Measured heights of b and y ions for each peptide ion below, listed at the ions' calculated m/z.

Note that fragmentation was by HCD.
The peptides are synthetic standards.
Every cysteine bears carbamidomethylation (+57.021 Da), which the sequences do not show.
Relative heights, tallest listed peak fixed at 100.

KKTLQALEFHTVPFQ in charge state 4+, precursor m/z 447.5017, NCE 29
m=698.901;h=100 (b12^2)
m=147.076;h=65 (y1)
m=433.247;h=57 (b11^3)
m=649.367;h=52 (b11^2)
m=466.270;h=21 (b12^3)
m=598.843;h=19 (b10^2)
m=399.564;h=13 (b10^3)
m=129.102;h=6 (b2^2)
m=294.145;h=6 (y2)
m=670.425;h=6 (b6)
m=392.258;h=5 (b7^2)
m=747.427;h=5 (b13^2)
m=530.313;h=4 (b9^2)
m=257.197;h=3 (b2)
m=300.197;h=3 (b5^2)
m=335.716;h=3 (b6^2)
m=456.779;h=3 (b8^2)
m=498.621;h=3 (b13^3)
m=1059.620;h=3 (b9)
m=391.198;h=2 (y3)
m=912.551;h=2 (b8)
m=471.329;h=1 (b4)
m=783.509;h=1 (b7)

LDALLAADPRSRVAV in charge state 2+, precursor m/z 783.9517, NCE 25
m=392.743;h=100 (y7^2)
m=783.425;h=76 (b8)
m=669.896;h=72 (y13^2)
m=413.239;h=10 (b4)
m=526.324;h=8 (b5)
m=597.361;h=8 (b6)
m=725.412;h=8 (b14^2)
m=300.155;h=6 (b3)
m=668.398;h=6 (b7)
m=689.894;h=5 (b13^2)
m=640.359;h=4 (b12^2)
m=531.325;h=2 (y5)
m=899.506;h=2 (y8)
m=521.294;h=1 (y10^2)
m=1041.580;h=1 (y10)

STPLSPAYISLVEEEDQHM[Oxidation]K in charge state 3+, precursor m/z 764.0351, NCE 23
m=1051.509;h=100 (y18^2)
m=946.441;h=95 (y16^2)
m=902.925;h=68 (y15^2)
m=189.087;h=32 (b2)
m=1002.983;h=16 (y17^2)
m=486.256;h=5 (b5)

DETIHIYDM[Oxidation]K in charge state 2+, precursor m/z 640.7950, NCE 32
m=294.148;h=100 (y2)
m=822.381;h=69 (y6)
m=245.077;h=68 (b2)
m=987.442;h=66 (b8)
m=346.124;h=62 (b3)
m=596.267;h=60 (b5)
m=147.113;h=37 (y1)
m=685.323;h=36 (y5)
m=709.352;h=36 (b6)
m=572.238;h=31 (y4)
m=411.694;h=28 (y6^2)
m=872.415;h=19 (b7)
m=1036.513;h=16 (y8)
m=935.466;h=15 (y7)
m=518.760;h=14 (y8^2)
m=583.282;h=10 (y9^2)
m=468.236;h=9 (y7^2)

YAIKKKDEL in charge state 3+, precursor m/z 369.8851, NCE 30
m=472.792;h=100 (y8^2)
m=760.456;h=47 (y6)
m=632.361;h=35 (y5)
m=380.732;h=33 (y6^2)
m=437.274;h=30 (y7^2)
m=132.102;h=20 (y1)
m=504.266;h=15 (y4)
m=235.108;h=13 (b2)
m=488.777;h=5 (b8^2)

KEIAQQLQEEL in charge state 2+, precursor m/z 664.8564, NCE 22
m=599.309;h=100 (b10^2)
m=939.526;h=62 (b8)
m=1068.568;h=62 (b9)
m=534.788;h=48 (b9^2)
m=811.467;h=48 (b7)
m=570.325;h=27 (b5)
m=518.246;h=26 (y4)
m=390.187;h=24 (y3)
m=261.145;h=23 (y2)
m=698.383;h=23 (b6)
m=371.229;h=22 (b3)
m=132.102;h=18 (y1)
m=442.266;h=18 (b4)
m=759.388;h=18 (y6)
m=887.447;h=15 (y7)
m=1197.611;h=15 (b10)
m=631.330;h=12 (y5)
m=958.484;h=11 (y8)
m=470.267;h=8 (b8^2)
m=349.695;h=6 (b6^2)

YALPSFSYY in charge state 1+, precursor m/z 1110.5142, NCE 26
m=763.330;h=100 (y6)
m=876.414;h=20 (y7)
m=679.345;h=11 (b6)
m=766.377;h=9 (b7)
m=929.440;h=7 (b8)
m=235.108;h=4 (b2)
m=348.192;h=4 (b3)
m=532.277;h=4 (b5)
m=445.245;h=3 (b4)
m=579.245;h=3 (y4)
m=345.145;h=2 (y2)

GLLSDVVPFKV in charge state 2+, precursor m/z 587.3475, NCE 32
m=490.302;h=100 (y4)
m=890.498;h=39 (y8)
m=246.181;h=28 (y2)
m=171.113;h=19 (b2)
m=589.371;h=16 (y5)
m=803.466;h=13 (y7)
m=1003.582;h=13 (y9)
m=284.197;h=9 (b3)
m=688.439;h=7 (y6)
m=393.250;h=6 (y3)
m=585.324;h=5 (b6)
m=371.229;h=3 (b4)
m=486.256;h=2 (b5)
m=684.393;h=2 (b7)

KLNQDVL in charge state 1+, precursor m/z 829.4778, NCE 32
m=599.315;h=100 (b5)
m=698.383;h=70 (b6)
m=356.229;h=30 (b3)
m=484.288;h=18 (b4)
m=701.383;h=11 (y6)
m=242.186;h=8 (b2)
m=474.256;h=7 (y4)
m=588.299;h=6 (y5)
m=231.170;h=5 (y2)

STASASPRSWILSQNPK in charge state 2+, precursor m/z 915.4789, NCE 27
m=244.166;h=100 (y2)
m=1586.792;h=75 (b15)
m=1257.659;h=25 (b12)
m=1472.749;h=25 (b14)